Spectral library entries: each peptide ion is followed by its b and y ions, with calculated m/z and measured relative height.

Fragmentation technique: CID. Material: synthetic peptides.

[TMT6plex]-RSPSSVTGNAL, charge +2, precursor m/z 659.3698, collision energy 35
203.139	10 (y2)
372.714	40 (b5++)
374.203	10 (y4)
386.271	100 (b1)
422.248	60 (b6++)
472.772	100 (b7++)
473.303	130 (b2)
475.251	80 (y5)
501.283	130 (b8++)
558.304	1000 (b9++)
570.356	40 (b3)
574.320	60 (y6)
593.823	550 (b10++)
744.420	60 (b5)
748.384	20 (y8)
843.489	140 (b6)
845.436	210 (y9)
932.468	50 (y10)
944.536	50 (b7)
1001.558	60 (b8)
1115.601	60 (b9)
1186.638	20 (b10)

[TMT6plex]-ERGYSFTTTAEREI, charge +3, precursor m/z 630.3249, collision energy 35
258.161	56 (b2++)
286.671	56 (b3++)
411.719	111 (b5++)
417.246	222 (y3)
485.253	167 (b6++)
515.314	56 (b2)
534.272	167 (y9++)
535.777	222 (b7++)
546.288	167 (y4)
572.335	222 (b3)
577.788	556 (y10++)
586.301	1000 (b8++)
617.325	333 (y5)
636.825	167 (b9++)
672.343	333 (b10++)
718.373	500 (y6)
736.865	722 (b11++)
765.881	111 (y13++)
819.421	389 (y7)
920.468	222 (y8)

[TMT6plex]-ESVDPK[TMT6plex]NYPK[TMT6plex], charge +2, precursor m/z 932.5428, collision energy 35
359.213	30 (b1)
376.276	30 (y1)
446.245	40 (b2)
473.328	140 (y2)
545.313	40 (b3)
554.350	10 (y5++)
602.876	1000 (y6++)
614.851	10 (b7++)
636.392	40 (y3)
660.340	830 (b4)
696.382	30 (b8++)
744.909	10 (b9++)
750.435	50 (y4)
753.440	80 (y9++)
1114.651	20 (b6)
1204.745	830 (y6)
1228.694	40 (b7)
1319.772	40 (y7)
1391.757	70 (b8)
1505.873	20 (y9)

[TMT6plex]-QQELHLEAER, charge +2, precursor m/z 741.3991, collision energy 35
304.162	30 (y2)
358.229	420 (b1)
375.199	580 (y3)
377.696	10 (y6++)
433.240	500 (b5++)
434.238	80 (y7++)
486.287	350 (b2)
489.782	300 (b6++)
498.759	10 (y8++)
504.241	200 (y4)
554.303	770 (b7++)
562.788	60 (y9++)
589.822	630 (b8++)
615.330	1000 (b3)
617.325	380 (y5)
654.343	550 (b9++)
728.414	620 (b4)
754.384	420 (y6)
865.473	610 (b5)
867.468	800 (y7)
978.557	440 (b6)
996.511	330 (y8)
1107.600	740 (b7)
1124.569	490 (y9)
1178.637	120 (b8)
1307.679	550 (b9)

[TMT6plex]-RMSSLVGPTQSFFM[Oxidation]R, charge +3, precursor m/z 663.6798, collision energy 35
352.165	500 (y5++)
402.734	500 (b5++)
452.268	500 (b6++)
480.779	1000 (b7++)
515.245	500 (y8++)
579.829	250 (b9++)
616.291	250 (y4)
649.832	250 (y11++)
687.374	250 (b11++)
703.323	500 (y5)
760.908	250 (b12++)
804.460	500 (b5)
831.382	250 (y6)
834.443	500 (b13++)
903.528	750 (b6)
960.550	500 (b7)
1086.504	250 (y9)

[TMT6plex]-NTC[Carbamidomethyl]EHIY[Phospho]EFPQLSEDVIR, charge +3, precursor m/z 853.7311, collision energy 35
288.203	20 (y2)
344.213	30 (b1)
359.690	30 (y6++)
387.271	90 (y3)
416.232	10 (y7++)
436.200	300 (b5++)
445.261	20 (b2)
492.742	140 (b6++)
502.298	60 (y4)
528.788	110 (y9++)
602.322	40 (y10++)
605.291	150 (b3)
614.257	460 (b7++)
631.341	220 (y5)
666.843	50 (y11++)
678.778	1000 (b8++)
718.373	270 (y6)
734.334	180 (b4)
752.312	710 (b9++)
788.358	120 (y12++)
800.839	150 (b10++)
831.457	400 (y7)
844.900	190 (y13++)
864.868	70 (b11++)
871.393	200 (b5)
913.430	90 (y14++)
921.410	50 (b12++)
959.516	90 (y8)
964.926	30 (b13++)
977.951	60 (y15++)
984.477	90 (b6)
1029.448	30 (b14++)
1056.568	900 (y9)
1057.966	560 (y16++)
1086.961	100 (b15++)
1108.490	60 (y17++)
1136.495	80 (b16++)
1193.037	60 (b17++)
1203.637	210 (y10)
1227.507	10 (b7)
1332.679	110 (y11)
1356.549	30 (b8)
1503.618	80 (b9)
1575.709	80 (y12)

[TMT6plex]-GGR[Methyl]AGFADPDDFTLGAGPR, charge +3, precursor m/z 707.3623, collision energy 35
430.751	10 (b7++)
457.252	20 (y5)
488.264	1000 (b8++)
570.336	10 (y6)
573.283	10 (y11++)
594.304	60 (b10++)
651.817	110 (b11++)
671.383	20 (y7)
775.875	10 (b13++)
818.452	90 (y8)
860.494	10 (b7)
896.447	10 (b16++)
933.479	50 (y9)
975.521	20 (b8)
1145.559	260 (y11)

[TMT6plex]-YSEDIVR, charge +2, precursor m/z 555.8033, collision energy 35
175.119	80 (y1)
274.187	10 (y2)
387.271	640 (y3)
393.234	40 (b1)
480.266	20 (b2)
502.298	130 (y4)
609.308	110 (b3)
631.341	10 (y5)
718.373	100 (y6)
724.335	1000 (b4)
837.419	310 (b5)
936.488	220 (b6)

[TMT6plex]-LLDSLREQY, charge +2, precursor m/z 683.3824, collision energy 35
343.254	150 (b1)
455.717	10 (y7++)
456.338	110 (b2)
464.295	160 (b6++)
528.816	150 (b7++)
571.365	1000 (b3)
592.845	300 (b8++)
595.283	30 (y4)
658.397	90 (b4)
708.367	20 (y5)
771.481	100 (b5)
795.400	920 (y6)
910.427	240 (y7)
927.582	20 (b6)
1023.511	200 (y8)

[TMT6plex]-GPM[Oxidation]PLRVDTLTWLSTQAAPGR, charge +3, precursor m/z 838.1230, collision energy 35
329.193	333 (y3)
556.310	1000 (b8++)
700.374	333 (y7)
787.406	1000 (y8)
806.940	667 (b12++)
863.482	667 (b13++)
900.490	333 (y9)
1021.551	333 (b16++)
1057.069	333 (b17++)
1092.588	1000 (b18++)
1401.749	1000 (y13)

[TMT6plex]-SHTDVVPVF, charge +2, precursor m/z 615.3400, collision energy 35
265.155	20 (y2)
335.672	20 (b4++)
362.207	600 (y3)
385.206	80 (b5++)
434.740	190 (b6++)
461.276	50 (y4)
483.266	230 (b7++)
532.801	420 (b8++)
670.336	20 (b4)
769.404	90 (b5)
868.473	1000 (b6)

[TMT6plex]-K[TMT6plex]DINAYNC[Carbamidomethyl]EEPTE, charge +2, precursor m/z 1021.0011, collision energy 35
346.161	60 (y3)
475.203	10 (y4)
582.345	30 (b6++)
587.428	40 (b1)
604.246	10 (y5)
639.366	90 (b7++)
702.455	170 (b2)
719.382	100 (b8++)
783.903	420 (b9++)
815.539	40 (b3)
848.424	1000 (b10++)
878.320	10 (y7)
896.951	120 (b11++)
929.582	90 (b4)
947.474	220 (b12++)
1000.619	80 (b5)
1163.682	140 (b6)
1277.725	110 (b7)
1339.547	20 (y11)
1437.756	20 (b8)
1566.799	70 (b9)
1695.841	240 (b10)

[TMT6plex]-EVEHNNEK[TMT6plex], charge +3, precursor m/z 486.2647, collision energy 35
359.213	153 (b1)
362.695	763 (b4++)
367.206	85 (y4++)
376.276	644 (y1)
419.716	1000 (b5++)
435.735	220 (y5++)
458.281	85 (b2)
476.738	525 (b6++)
505.318	508 (y2)
541.259	475 (b7++)
549.791	68 (y7++)
587.324	746 (b3)
619.361	729 (y3)
724.383	390 (b4)
733.404	322 (y4)